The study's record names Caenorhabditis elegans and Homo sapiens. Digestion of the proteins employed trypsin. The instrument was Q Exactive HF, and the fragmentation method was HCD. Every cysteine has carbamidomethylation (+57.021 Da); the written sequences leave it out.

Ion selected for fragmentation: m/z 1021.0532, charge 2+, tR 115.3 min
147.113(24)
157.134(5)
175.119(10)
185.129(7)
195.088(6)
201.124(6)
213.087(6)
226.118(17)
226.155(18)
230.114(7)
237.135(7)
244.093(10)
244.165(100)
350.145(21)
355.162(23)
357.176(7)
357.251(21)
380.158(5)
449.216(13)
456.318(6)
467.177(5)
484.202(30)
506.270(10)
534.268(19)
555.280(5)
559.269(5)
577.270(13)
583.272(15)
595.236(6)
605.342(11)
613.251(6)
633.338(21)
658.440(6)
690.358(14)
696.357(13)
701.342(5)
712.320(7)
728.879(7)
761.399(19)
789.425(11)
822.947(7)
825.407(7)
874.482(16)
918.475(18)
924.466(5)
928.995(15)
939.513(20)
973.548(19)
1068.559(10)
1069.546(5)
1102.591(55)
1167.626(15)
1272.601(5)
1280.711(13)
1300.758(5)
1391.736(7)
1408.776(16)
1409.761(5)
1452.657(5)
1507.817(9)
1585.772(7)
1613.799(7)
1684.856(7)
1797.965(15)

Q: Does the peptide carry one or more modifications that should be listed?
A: No modification to report.

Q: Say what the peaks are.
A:
147.113 → y1
157.134 → a2
185.129 → b2
213.087 → internal-PD
226.118 → internal-PQ
226.155 → y2-H2O
237.135 → internal-HV
244.165 → y2
350.145 → internal-PDH
355.162 → internal-EPQ
357.251 → y3
449.216 → internal-PDHV
456.318 → y4
484.202 → internal-EPQE
506.270 → a5
534.268 → b5
577.270 → internal-PDHVQ
583.272 → internal-PQEEV
605.342 → a6
633.338 → b6
690.358 → internal-PDHVQI
696.357 → internal-PQEEVL
728.879 → b13²⁺
761.399 → b7
822.947 → y14²⁺
874.482 → b8
928.995 → y16²⁺
939.513 → y8
973.548 → b9
1068.559 → y9
1102.591 → b10
1167.626 → y10
1280.711 → y11
1391.736 → y12-NH3
1408.776 → y12
1585.772 → b14
1684.856 → b15

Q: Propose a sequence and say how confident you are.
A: ALPDHVQIVEPQEEVLPK [confident]